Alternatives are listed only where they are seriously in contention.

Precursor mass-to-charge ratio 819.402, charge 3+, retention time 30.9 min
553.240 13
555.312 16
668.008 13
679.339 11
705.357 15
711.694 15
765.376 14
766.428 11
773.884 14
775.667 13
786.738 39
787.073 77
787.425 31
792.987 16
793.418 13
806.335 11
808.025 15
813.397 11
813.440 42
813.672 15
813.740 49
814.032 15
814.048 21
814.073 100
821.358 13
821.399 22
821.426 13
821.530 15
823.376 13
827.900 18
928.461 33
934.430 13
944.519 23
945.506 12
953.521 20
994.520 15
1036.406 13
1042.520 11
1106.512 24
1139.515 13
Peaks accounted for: 813.440 y8+; 928.461 y9+; 766.428 y15-H3PO4++; 1106.512 b10-H3PO4+; 1042.520 b20-H3PO4++; 786.738 parent-H3PO4+++; 813.397 parent-H2O+++; 813.740 parent-NH3+++; 787.073 parent-H3PO4+++ isotope; 814.073 parent-NH3+++ isotope
Candidate sequences: {"[-17.0265]-QSQQPM[+15.9949]KPIS[+79.9663]PVKDPVSPASQK": 0.60, "something else": 0.40}
Observed mass: 2455.184 Da

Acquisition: Sample origin: Homo sapiens. Peptides were generated by digestion with trypsin. Spectra were acquired on autoflex.